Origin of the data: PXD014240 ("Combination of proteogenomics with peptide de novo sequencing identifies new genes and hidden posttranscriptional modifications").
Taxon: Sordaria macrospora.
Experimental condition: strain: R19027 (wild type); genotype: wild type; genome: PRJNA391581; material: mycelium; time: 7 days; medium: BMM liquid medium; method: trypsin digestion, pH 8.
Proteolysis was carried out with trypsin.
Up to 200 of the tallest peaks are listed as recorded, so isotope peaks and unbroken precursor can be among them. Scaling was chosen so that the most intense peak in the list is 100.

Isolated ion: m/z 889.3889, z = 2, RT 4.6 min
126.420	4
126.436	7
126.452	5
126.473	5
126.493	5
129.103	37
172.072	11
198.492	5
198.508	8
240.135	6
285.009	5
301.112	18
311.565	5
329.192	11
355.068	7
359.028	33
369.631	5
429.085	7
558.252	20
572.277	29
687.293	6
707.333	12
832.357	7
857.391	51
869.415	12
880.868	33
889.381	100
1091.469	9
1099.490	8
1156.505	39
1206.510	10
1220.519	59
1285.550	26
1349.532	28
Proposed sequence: NGEKEGTEM(+15.99)VDNEGPR
Certainty: 90%
Modifications: oxidation on M9
Share of listed intensity explained: 60%
Cleavages seen: 7 of 15
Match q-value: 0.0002
Species: Sordaria macrospora
Peak annotations: b2 = 172.072, b3 = 301.112, y3 = 329.192, b5 = 558.252, y5 = 572.277, y6 = 687.293, y15^2 = 832.357, parent-64^2 = 857.391, y8-64 = 869.415, parent-17^2 = 880.868, parent^2 = 889.381, b10 = 1091.469, b11 = 1206.510, y11 = 1220.519